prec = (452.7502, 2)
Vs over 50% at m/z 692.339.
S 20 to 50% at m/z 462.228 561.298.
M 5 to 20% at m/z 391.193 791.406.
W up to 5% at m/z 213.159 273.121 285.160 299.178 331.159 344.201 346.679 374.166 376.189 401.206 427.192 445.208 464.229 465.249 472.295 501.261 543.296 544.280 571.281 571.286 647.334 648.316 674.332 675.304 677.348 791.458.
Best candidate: LVMVATDR (near certain, 99%)
Monoisotopic mass: 903.4848 Da; Error: +1.2 ppm; Explained intensity: 89%; Bonds covered: 5 of 7; Source protein: Phosphoribosylaminoimidazole-succinocarboxamide synthase (purC, A0A5C6LIW6); Location: 34-41; Species: Phocaeicola dorei; Observed mass: 903.486 Da; Order taken from the database: T6-R8
Matched peaks: {"b2": 213.16, "y2-NH3": 273.12, "b3": 344.20, "y3-NH3": 374.17, "y3": 391.19, "y4-NH3": 445.21, "y4": 462.23, "y5": 561.30, "y6-H2O": 674.33, "y6-NH3": 675.30, "y6": 692.34, "y7": 791.41}

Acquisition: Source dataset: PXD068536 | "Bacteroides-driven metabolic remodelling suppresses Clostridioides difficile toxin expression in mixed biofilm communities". Species of origin: Phocaeicola dorei CL02T00C15. Recorded for this sample: strain: CL02T00C15; medium: SAB+ broth. Cleaved with trypsin. Recorded on timsTOF Pro.